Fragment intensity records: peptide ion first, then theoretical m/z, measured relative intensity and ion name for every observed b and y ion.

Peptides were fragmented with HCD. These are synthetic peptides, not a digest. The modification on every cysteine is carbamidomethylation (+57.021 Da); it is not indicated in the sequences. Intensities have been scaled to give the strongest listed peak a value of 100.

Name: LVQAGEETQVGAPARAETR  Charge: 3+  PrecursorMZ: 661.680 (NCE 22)
[213.160:33] b2
[276.167:5] y2
[341.218:25] b3
[400.722:7] y7 2+
[412.255:18] b4
[464.752:11] y9 2+
[514.286:5] y10 2+
[578.315:6] y11 2+
[628.839:9] y12 2+
[693.360:18] y13 2+
[757.882:14] y14 2+
[786.392:98] y15 2+
[821.911:87] y16 2+
[885.940:100] y17 2+
[935.474:7] y18 2+

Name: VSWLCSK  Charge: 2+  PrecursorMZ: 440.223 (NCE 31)
[147.113:27] y1
[187.108:35] b2
[234.145:14] y2
[347.173:7] y5 2+
[394.175:69] y3
[507.260:68] y4
[693.339:71] y5
[780.371:100] y6

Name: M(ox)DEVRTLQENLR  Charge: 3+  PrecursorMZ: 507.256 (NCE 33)
[175.119:19] y1
[263.070:11] b2
[288.203:5] y2
[324.145:1] b5 2+
[374.668:4] b6 2+
[392.112:5] b3
[402.246:19] y3
[515.294:25] y8 2+
[531.289:38] y4
[564.828:100] y9 2+
[629.349:65] y10 2+
[647.282:1] b5
[659.347:45] y5
[686.863:75] y11 2+
[748.329:3] b6
[772.431:8] y6
[861.413:2] b7
[873.479:11] y7

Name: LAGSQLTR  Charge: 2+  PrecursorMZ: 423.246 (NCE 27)
[175.119:10] y1
[185.128:27] b2
[242.150:5] b3
[276.167:5] y2
[389.251:6] y3
[517.309:7] y4
[604.341:6] y5
[661.363:100] y6
[732.400:48] y7

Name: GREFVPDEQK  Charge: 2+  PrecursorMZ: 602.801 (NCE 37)
[147.113:23] y1
[214.130:6] b2
[275.171:10] y2
[343.172:7] b3
[343.685:2] b6 2+
[404.214:5] y3
[465.719:1] b8 2+
[490.241:21] b4
[519.241:3] y4
[574.291:1] y9 2+
[589.309:69] b5
[616.294:21] y5
[686.362:2] b6
[715.362:2] y6
[801.389:100] b7
[862.430:1] y7
[930.432:43] b8
[991.473:1] y8
[1058.490:10] b9

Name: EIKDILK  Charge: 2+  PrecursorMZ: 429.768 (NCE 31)
[147.113:100] y1
[243.134:3] b2
[260.197:29] y2
[308.705:10] y5 2+
[365.247:14] y6 2+
[371.229:2] b3
[373.281:22] y3
[486.256:10] b4
[488.308:30] y4
[599.340:8] b5
[616.403:41] y5
[712.424:3] b6
[729.487:3] y6

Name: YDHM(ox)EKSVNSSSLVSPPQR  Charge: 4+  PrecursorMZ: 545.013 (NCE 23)
[175.119:4] y1
[249.145:36] y4 2+
[292.661:31] y5 2+
[342.195:6] y6 2+
[374.162:3] b9 3+
[400.230:30] y3
[454.184:3] b7 2+
[497.283:80] y4
[531.912:5] b14 3+
[560.923:27] b15 3+
[584.315:100] y5
[647.772:4] b11 2+
[691.288:43] b12 2+
[747.830:89] b13 2+
[797.364:34] b14 2+
[840.880:17] b15 2+
[883.500:3] y8

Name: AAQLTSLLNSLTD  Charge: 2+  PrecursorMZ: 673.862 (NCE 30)
[134.045:8] y1
[143.081:9] b2
[235.092:100] y2
[271.140:47] b3
[348.177:3] y3
[384.224:13] b4
[485.272:13] b5
[549.251:4] y5
[572.304:5] b6
[662.336:5] y6
[685.388:9] b7
[798.472:12] b8
[912.515:4] b9
[999.547:15] b10

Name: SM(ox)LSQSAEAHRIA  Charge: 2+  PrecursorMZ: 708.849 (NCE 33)
[235.075:100] b2
[348.159:23] b3
[359.240:19] y3
[435.191:12] b4
[496.299:19] y4
[535.273:10] y10 2+
[567.336:27] y5
[591.815:12] y11 2+
[607.783:12] b11 2+
[665.333:7] y12 2+
[696.379:26] y6
[767.416:24] y7
[854.448:60] y8
[982.506:41] y9
[1069.538:69] y10
[1182.623:33] y11

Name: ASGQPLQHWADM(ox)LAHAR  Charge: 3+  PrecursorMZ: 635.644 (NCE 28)
[159.076:13] b2
[175.119:5] y1
[246.156:2] y2
[344.156:10] b4
[383.215:6] y3
[454.252:5] y4
[567.336:2] y5
[612.291:12] y10 2+
[676.320:2] y11 2+
[714.372:6] y6
[732.862:5] y12 2+
[781.388:100] y13 2+
[829.398:4] y7
[845.418:3] y14 2+
[873.928:11] y15 2+
[900.436:5] y8
[917.444:6] y16 2+

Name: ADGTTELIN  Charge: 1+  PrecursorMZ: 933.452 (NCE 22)
[133.061:1] y1
[246.145:1] y2
[359.229:3] y3
[446.188:2] b5
[488.271:6] y4
[575.231:19] b6
[589.319:3] y5
[688.315:85] b7
[747.388:4] y7
[801.399:100] b8

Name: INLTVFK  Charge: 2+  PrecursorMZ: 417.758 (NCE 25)
[147.113:10] y1
[228.134:40] b2
[294.181:24] y2
[304.194:1] y5 2+
[341.218:3] b3
[361.216:1] y6 2+
[393.250:15] y3
[442.266:1] b4
[494.297:28] y4
[541.334:1] b5
[607.381:69] y5
[721.424:100] y6

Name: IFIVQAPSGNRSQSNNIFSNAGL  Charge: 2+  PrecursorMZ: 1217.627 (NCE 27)
[261.160:83] b2
[374.203:7] y4
[374.244:91] b3
[461.235:35] y5
[473.312:29] b4
[601.371:37] b5
[608.304:63] y6
[672.408:100] b6
[835.431:8] y8
[857.437:25] b16 2+
[881.927:6] y17 2+
[913.979:34] b17 2+
[917.446:21] y18 2+
[981.475:9] y19 2+
[987.513:20] b18 2+
[1036.506:10] y10
[1088.051:11] b20 2+
[1123.569:49] b21 2+
[1152.080:8] b22 2+
[1398.749:10] b13
[1762.847:24] y17

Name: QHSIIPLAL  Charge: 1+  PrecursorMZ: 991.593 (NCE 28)
[266.125:17] b2
[353.157:15] b3
[413.276:31] y4
[466.241:38] b4
[526.360:11] y5
[579.325:100] b5
[676.378:4] b6
[789.462:7] b7
[860.499:15] b8
[863.535:2] y8